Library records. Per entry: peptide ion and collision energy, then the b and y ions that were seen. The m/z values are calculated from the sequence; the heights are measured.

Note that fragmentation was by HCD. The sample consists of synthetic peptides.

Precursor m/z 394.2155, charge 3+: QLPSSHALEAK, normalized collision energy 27
147.113(200) y1
218.150(420) y2
242.150(80) b2
266.160(10) y5²⁺
334.690(130) y6²⁺
347.193(60) y3
378.206(90) y7²⁺
421.722(300) y8²⁺
460.277(130) y4
470.248(1000) y9²⁺
517.767(20) b10²⁺
526.790(20) y10²⁺
531.314(220) y5
668.373(60) y6
755.405(110) y7
842.437(150) y8

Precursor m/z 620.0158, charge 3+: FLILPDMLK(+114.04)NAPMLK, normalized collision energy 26
147.113(30) y1
260.197(30) y2
261.160(370) b2
374.244(140) b3
458.258(40) y7²⁺
487.328(30) b4
488.290(110) y4
559.327(40) y5
580.320(40) y9²⁺
673.370(90) y6
686.360(1000) y11²⁺
734.405(20) b12²⁺
742.902(400) y12²⁺
799.444(390) y13²⁺
830.448(20) b7
855.986(60) y14²⁺
915.508(60) y7
1028.592(30) y8
1159.633(10) y9
1274.660(10) y10
1371.712(60) y11

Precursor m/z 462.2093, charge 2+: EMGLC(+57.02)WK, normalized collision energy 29
147.113(120) y1
261.090(30) b2
303.657(30) y4²⁺
318.112(10) b3
332.168(30) y5²⁺
333.192(330) y2
397.688(30) y6²⁺
493.223(920) y3
606.307(110) y4
663.328(1000) y5
794.369(50) y6

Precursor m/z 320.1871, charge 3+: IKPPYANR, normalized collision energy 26
175.119(130) y1
180.603(10) y3²⁺
242.186(40) b2
289.162(190) y2
310.661(160) y5²⁺
339.239(30) b3
359.188(1000) y6²⁺
360.199(950) y3
423.235(640) y7²⁺
436.292(10) b4
523.262(260) y4
620.315(620) y5
717.368(200) y6

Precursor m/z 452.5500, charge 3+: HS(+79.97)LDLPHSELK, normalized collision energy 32
147.113(720) y1
260.197(500) y2
305.065(210) b2
307.169(230) y5²⁺
355.695(460) y6²⁺
412.237(120) y7²⁺
440.689(300) b7²⁺
476.271(530) y4
484.205(240) b8²⁺
533.176(1000) b4
548.727(290) b9²⁺
613.330(610) y5
646.260(590) b5
710.383(670) y6
743.312(110) b6
823.467(110) y7

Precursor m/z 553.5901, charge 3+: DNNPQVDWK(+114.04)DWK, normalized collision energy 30
147.113(300) y1
230.077(590) b2
333.192(580) y2
344.120(130) b3
438.722(70) y5²⁺
448.219(310) y3
545.769(50) y7²⁺
658.325(1000) y9²⁺
690.357(250) y4
715.347(140) y10²⁺
876.436(250) y5
991.463(290) y6
1090.532(260) y7

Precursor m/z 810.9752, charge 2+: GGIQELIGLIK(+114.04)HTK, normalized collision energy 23
147.113(90) y1
248.160(100) y2
356.193(80) b4
385.219(190) y3
485.235(100) b5
598.320(450) b6
627.357(250) y4
697.412(240) y11²⁺
711.404(510) b7
737.922(140) b13²⁺
740.441(240) y5
753.954(160) y12²⁺
768.425(160) b8
853.525(120) y6
881.509(190) b9
910.547(1000) y7
994.593(210) b10
1023.631(500) y8
1136.715(280) y9
1236.731(150) b11
1265.758(140) y10

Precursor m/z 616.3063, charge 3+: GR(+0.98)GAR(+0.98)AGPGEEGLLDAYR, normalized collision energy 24
175.119(50) y1
215.114(80) b2
272.135(30) b3
286.151(40) b6²⁺
319.169(150) y5²⁺
338.182(90) y2
343.172(90) b4
375.711(20) y6²⁺
404.222(40) y7²⁺
409.219(190) y3
456.220(70) b10²⁺
468.743(70) y8²⁺
500.258(70) b5
520.741(40) b11²⁺
524.246(860) y4
533.264(20) y9²⁺
549.252(130) b12²⁺
561.775(10) y10²⁺
571.295(80) b6
605.794(120) b13²⁺
610.301(390) y11²⁺
628.316(40) b7
637.330(1000) y5
638.812(340) y12²⁺
662.336(10) b14²⁺
674.331(170) y13²⁺
750.414(170) y6
752.873(50) y14²⁺
807.436(620) y7
816.902(50) y16²⁺
911.433(70) b10
936.479(200) y8
1040.476(30) b11
1065.521(40) y9
1097.497(160) b12
1122.543(50) y10
1210.581(60) b13
1219.595(30) y11